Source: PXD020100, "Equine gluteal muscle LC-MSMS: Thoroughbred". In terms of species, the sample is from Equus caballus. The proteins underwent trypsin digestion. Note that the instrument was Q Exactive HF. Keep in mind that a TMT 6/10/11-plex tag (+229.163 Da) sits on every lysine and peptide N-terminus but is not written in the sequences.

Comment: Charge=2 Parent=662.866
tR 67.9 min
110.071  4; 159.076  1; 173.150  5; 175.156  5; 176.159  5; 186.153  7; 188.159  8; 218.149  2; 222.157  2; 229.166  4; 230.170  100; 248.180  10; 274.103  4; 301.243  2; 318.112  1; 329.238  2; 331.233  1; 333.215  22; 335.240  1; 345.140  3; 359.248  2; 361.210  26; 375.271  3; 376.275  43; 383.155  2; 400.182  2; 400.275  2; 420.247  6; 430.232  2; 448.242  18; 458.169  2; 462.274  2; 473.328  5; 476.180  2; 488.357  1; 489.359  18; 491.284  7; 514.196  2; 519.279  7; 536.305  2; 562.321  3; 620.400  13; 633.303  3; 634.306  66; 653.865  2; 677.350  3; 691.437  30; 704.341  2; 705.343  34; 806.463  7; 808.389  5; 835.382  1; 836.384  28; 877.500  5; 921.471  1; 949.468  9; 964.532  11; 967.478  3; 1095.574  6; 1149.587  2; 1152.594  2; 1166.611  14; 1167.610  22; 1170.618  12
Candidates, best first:
1. MSADAMLK: 99%
Modified residues: only the fixed ones; Elemental formula: C51[13C]8H103N11[15N]2O16S2; Cleavages seen: 7 of 7; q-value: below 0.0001
Explained peaks: 159.076 is int SA, 230.170 is tag ion, 274.103 is int SAD, 318.112 is int DAM, 333.215 is a1, 345.140 is int SADA, 359.248 is y1-NH3, 361.210 is b1, 376.275 is y1, 420.247 is a2, 430.232 is b2-H2O, 448.242 is b2, 489.359 is y2, 491.284 is a3, 519.279 is b3, 620.400 is y3, 634.306 is b4, 653.865 is prec-H2O++, 677.350 is a5, 691.437 is y4, 705.343 is b5, 806.463 is y5, 808.389 is a6, 836.384 is b6, 877.500 is y6, 921.471 is a7, 949.468 is b7, 964.532 is y7